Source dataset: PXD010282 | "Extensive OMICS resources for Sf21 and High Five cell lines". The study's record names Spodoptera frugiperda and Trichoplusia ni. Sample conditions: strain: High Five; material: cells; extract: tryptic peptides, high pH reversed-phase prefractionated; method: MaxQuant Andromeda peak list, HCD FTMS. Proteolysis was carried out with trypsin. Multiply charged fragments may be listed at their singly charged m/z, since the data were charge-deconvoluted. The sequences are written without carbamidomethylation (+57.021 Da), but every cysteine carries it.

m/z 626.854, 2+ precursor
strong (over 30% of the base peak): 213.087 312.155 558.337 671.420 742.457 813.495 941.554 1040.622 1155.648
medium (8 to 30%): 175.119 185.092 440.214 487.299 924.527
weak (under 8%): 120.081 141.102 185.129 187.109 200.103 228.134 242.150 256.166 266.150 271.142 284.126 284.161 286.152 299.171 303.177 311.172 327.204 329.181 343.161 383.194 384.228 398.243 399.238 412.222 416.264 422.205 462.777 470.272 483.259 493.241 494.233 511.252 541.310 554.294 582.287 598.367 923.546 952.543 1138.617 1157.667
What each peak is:
175.119  y_1
185.092  a_2
185.129  internal-AL
200.103  internal-QA
213.087  b_2
228.134  internal-VQ
242.150  internal-LQ
256.166  internal-AAL
271.142  internal-QAA
284.161  a_3
286.152  y_2-NH3
299.171  internal-VQA
303.177  y_2
312.155  b_3
327.204  internal-AALA
343.161  internal-DVQ
384.228  internal-QAAL
399.238  y_3-NH3
412.222  a_4
416.264  y_3
422.205  b_4-H2O
440.214  b_4
470.272  y_4-NH3
483.259  a_5
487.299  y_4
493.241  b_5-H2O
511.252  b_5
541.310  y_5-NH3
554.294  a_6
558.337  y_5
582.287  b_6
671.420  y_6
742.457  y_7
813.495  y_8
924.527  y_9-NH3
941.554  y_9
1040.622  y_10
1138.617  y_11-NH3
1155.648  y_11
Possible peptides:
  PDVQAALAALQR: confident, 99%
Mods: none | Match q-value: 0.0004 | Protein match: Spectrin alpha chain isoform X1 (LOC113494614, A0A7E5VKL6) | Protein's organism: Trichoplusia ni